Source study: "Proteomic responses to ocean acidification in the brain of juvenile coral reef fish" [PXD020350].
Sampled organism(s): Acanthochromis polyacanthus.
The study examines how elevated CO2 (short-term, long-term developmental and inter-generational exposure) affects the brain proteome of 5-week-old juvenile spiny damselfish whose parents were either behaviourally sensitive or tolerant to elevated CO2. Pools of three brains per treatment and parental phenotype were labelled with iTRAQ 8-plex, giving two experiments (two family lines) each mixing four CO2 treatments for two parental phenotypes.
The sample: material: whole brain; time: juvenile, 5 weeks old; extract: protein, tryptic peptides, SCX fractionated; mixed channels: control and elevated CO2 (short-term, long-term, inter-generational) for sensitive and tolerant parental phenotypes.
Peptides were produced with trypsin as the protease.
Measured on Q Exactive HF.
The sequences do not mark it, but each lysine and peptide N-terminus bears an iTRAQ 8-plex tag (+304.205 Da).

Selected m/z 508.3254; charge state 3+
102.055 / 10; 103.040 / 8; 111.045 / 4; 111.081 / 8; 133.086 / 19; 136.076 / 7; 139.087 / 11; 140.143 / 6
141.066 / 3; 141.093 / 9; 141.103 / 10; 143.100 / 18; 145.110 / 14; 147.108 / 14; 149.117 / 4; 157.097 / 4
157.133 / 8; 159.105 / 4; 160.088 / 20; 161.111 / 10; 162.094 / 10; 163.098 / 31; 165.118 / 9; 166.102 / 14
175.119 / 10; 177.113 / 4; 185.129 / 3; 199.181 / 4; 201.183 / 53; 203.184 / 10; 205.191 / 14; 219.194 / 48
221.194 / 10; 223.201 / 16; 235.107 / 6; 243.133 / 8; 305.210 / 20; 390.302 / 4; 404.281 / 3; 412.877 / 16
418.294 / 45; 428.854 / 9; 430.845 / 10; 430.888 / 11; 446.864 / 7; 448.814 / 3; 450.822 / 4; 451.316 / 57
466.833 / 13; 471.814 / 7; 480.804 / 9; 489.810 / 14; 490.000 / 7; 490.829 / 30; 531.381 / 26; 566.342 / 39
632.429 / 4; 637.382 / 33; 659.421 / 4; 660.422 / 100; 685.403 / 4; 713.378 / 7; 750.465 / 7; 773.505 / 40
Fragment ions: {"y1": 451.32, "y2": 566.34, "y3": 637.38, "y4": 750.47, "b1": 418.29, "b2": 531.38, "b3": 660.42, "b4": 773.51, "a1": 390.30, "a3": 632.43, "immonium E": 102.06, "whole tag": 305.21}
Leading candidate: LLELLADK, 0.99
Elemental formula: C56[13C]14H123N15[15N]2O19
Monoisotopic mass: 1521.9592 Da
Explained intensity: 39%
Bond coverage: 7 of 7
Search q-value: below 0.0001
Precursor neutral mass: 1521.954 Da